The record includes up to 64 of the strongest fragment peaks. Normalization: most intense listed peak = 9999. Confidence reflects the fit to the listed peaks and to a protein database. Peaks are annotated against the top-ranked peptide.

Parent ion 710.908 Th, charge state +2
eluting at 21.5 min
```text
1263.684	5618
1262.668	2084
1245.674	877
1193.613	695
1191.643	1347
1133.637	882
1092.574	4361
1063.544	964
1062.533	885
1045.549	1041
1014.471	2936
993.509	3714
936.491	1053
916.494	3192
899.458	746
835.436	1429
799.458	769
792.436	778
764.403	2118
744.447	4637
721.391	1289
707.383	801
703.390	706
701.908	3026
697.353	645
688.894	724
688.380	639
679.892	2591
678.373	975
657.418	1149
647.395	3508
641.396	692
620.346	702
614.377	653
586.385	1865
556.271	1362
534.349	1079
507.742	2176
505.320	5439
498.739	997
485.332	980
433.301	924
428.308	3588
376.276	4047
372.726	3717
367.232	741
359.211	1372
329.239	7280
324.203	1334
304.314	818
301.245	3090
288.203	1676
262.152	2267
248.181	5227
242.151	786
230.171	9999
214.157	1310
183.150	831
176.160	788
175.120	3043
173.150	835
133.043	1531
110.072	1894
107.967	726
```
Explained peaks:
- y1 +K(tmt), 376.28
- y2 +E, 505.32
- y3 +D, 620.35
- y4 +S, 707.38
- y5 +G, 764.40
- y6 +A, 835.44
- y7 +T, 936.49
- y8 +G, 993.51
- y9 +V, 1092.57
- b1 +(tmt)-V, 329.24
- b2 +V, 428.31
- b3 +G, 485.33
- b4 +T, 586.39
- b5 +A, 657.42
- b8 +GSD, 916.49
- b9 +E, 1045.55
- a1, 301.25
- prec-H2O^2, 701.91
- cleaved tag, 230.17
Proposed peptide: (tmt)-VVGTAGSDEK(tmt)
Match confidence: 0.99
Could also be: -
Modified residues: a TMT 6/10/11-plex tag on the N-terminus and a TMT 6/10/11-plex tag on K10
Elemental formula: C55[13C]8H107N13[15N]2O21
Theoretical neutral mass: 1419.7975 Da
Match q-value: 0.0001
Observed mass: 1419.801 Da
Residues the ladder does not order: none

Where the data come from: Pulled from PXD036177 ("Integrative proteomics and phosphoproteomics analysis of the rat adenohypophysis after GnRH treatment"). Sampled organism(s): Rattus norvegicus. Adenohypophysis lysed in 8 M urea, reduced, alkylated, trypsin digested, TMT labelled, high-pH reverse-phase fractionated, IMAC phosphopeptide enrichment; EASY-nLC 1200 nanoLC coupled to Q Exactive HF-X, DDA, MaxQuant. Protein digestion was performed with trypsin. Fragmented by HCD.